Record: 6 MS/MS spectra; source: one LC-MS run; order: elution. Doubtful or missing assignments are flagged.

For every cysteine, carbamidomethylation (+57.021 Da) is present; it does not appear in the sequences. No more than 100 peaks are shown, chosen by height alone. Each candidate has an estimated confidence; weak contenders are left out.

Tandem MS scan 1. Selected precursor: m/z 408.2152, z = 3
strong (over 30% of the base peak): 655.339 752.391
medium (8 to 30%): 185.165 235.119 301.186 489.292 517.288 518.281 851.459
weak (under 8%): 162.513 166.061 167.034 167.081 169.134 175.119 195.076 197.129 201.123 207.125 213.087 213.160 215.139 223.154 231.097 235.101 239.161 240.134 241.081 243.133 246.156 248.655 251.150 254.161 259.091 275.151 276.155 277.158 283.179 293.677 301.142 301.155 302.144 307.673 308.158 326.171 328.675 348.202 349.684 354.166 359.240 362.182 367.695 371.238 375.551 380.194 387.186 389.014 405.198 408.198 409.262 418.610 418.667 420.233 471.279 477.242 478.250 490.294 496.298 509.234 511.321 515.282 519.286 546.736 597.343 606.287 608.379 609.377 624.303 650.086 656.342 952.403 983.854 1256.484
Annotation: 276.155 y2, 405.198 y3, 518.281 y4, 655.339 y5, 752.391 y6, 851.459 y7, 259.091 b2, 387.186 y3-H2O, 367.695 y6-H2O^2, 241.081 b2-H2O, 354.166 b3-H2O, 231.097 a2, 169.134 int(VP-CO), 185.165 int(IV-CO), 197.129 int(VP), 207.125 int(PH-CO), 213.160 int(IV), 215.139 int(EI-CO), 223.154 int(HL-CO), 235.119 int(PH), 243.133 int(EI), 251.150 int(HL), 348.202 int(PHL), 362.182 int(HLE-H2O), 380.194 int(HLE), 477.242 int(PHLE), 509.234 int(HLEE), 606.287 int(PHLEE), 277.158 y2 M+1, 478.250 int(PHLE) M+1, 519.286 y4 M+1, 656.342 y5 M+1
Candidate: EEIVPHLEEK, almost certain, 98%
Modified residues: none; Theoretical neutral mass: 1221.6241 Da; Bond coverage: 7 of 9; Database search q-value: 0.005; Neutral mass: 1221.624 Da; Stretches of unproven order: E9-K10

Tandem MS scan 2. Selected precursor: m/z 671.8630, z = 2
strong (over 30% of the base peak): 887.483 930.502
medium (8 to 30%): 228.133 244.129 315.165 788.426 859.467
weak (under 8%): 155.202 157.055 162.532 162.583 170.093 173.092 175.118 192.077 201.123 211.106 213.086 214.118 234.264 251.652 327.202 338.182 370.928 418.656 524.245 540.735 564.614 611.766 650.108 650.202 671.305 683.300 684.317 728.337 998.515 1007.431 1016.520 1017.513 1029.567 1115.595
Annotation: 887.483 y9, 1016.520 y10, 1115.595 y11, 228.133 b2, 327.202 b3, 998.515 y10-H2O, 211.106 b2-NH3, 214.118 int(NV), 244.129 int(SGV)
Candidate: LNVEPAVETSGVK, more likely than not, 65%
Neutral mass: 1341.711 Da

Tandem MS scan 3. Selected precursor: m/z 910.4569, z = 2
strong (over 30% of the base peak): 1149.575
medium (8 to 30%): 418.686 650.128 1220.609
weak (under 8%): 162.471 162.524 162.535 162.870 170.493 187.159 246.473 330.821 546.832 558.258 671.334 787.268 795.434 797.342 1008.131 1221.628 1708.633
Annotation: no assignments
Candidate: unknown
Neutral mass: 1818.899 Da

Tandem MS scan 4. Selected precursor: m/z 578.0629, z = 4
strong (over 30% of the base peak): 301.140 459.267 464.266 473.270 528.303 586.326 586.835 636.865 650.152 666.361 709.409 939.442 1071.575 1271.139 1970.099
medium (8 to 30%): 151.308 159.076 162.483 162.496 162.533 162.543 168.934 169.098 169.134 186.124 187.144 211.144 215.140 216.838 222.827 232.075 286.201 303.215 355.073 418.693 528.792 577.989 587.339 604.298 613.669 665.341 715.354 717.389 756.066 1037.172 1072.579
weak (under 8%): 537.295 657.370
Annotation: 459.267 y5, 709.409 y7, 473.270 y9^2, 537.295 y10^2, 586.835 y11^2, 1970.099 y18, 657.370 y18^3, 939.442 b8, 528.792 y10-NH3^2, 587.339 y11^2 M+1
Candidate: (pyro)-QEVLENKDVVVQHVHIGGLGR, highly likely, 90%
Modified residues: cyclisation to pyroglutamate on the N-terminus; Theoretical neutral mass: 2308.2288 Da; Bond coverage: 7 of 20; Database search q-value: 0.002; Neutral mass: 2308.222 Da; Stretches of unproven order: Q1-V3, L4-D8, H13-V14, H15-I16, G17-R21

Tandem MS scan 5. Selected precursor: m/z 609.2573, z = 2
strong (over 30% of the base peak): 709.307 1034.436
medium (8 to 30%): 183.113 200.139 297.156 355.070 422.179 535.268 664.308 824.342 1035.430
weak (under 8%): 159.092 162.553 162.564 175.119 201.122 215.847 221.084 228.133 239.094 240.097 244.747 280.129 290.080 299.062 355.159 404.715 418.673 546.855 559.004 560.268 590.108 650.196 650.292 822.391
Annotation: 175.119 y1, 422.179 y3, 535.268 y4, 664.308 y5, 824.342 y6, 183.113 b2-H3PO4, 560.268 parent-H3PO4^2
Candidate: IS(ph)LCELSCR, almost certain, 98%
Modified residues: phosphorylation on S2; Theoretical neutral mass: 1216.4981 Da; Bond coverage: 5 of 8; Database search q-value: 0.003; Neutral mass: 1216.500 Da; Stretches of unproven order: I1-L3, S7-C8

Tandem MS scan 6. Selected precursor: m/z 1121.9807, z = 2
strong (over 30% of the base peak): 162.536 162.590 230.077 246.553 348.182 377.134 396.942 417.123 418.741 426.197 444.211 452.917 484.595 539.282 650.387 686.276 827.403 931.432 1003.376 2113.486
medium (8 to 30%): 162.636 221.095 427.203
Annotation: no assignments
Candidate: not identified
Neutral mass: 2241.947 Da

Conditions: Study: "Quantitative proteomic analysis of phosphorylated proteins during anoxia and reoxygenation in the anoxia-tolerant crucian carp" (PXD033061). The biological source of the sample is Carassius carassius. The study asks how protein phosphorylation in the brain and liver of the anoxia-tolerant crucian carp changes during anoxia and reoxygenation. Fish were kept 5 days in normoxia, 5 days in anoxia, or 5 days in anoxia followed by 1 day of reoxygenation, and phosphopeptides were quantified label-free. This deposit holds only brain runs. Experimental condition: material: brain; extract: phosphopeptides (TiO2 enrichment). The protease used was trypsin. Instrument for these spectra: Q Exactive.